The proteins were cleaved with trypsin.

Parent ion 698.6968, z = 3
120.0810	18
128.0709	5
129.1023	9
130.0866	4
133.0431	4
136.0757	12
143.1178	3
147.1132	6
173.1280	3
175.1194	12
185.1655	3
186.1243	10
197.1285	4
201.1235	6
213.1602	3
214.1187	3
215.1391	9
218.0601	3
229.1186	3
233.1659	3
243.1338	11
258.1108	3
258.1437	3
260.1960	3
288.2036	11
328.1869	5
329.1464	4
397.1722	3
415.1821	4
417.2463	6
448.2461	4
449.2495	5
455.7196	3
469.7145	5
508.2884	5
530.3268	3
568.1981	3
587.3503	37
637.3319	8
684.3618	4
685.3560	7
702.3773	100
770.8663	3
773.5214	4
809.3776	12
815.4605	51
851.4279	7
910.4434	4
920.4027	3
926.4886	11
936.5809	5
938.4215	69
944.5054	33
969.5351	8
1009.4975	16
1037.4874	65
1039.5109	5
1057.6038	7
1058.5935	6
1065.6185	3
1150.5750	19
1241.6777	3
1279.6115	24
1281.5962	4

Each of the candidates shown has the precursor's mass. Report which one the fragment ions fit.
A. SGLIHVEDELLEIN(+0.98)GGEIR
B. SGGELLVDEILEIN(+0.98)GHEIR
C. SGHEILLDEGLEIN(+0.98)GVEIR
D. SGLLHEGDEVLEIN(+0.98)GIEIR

Selected: D, SGLLHEGDEVLEIN(+0.98)GIEIR.

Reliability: confident, 99%
Labelled peaks:
702.3773 y6
938.4215 b9
1037.4874 b10
815.4605 y7
587.3503 y5
944.5054 y8
1279.6115 b12
1150.5750 b11
1009.4975 a10
175.1194 y1
809.3776 b8
288.2036 y2
243.1338 int LE
926.4886 y8-H2O
215.1391 int LE-CO
637.3319 b6
685.3560 y6-NH3
201.1235 int EV-CO
417.2463 y3
508.2884 b5
469.7145 b9++
684.3618 y6-H2O
415.1821 int EIN(+0.98)G
213.1602 int VL
258.1437 b3
185.1655 int VL-CO
229.1186 int EV
530.3268 y4
920.4027 b9-H2O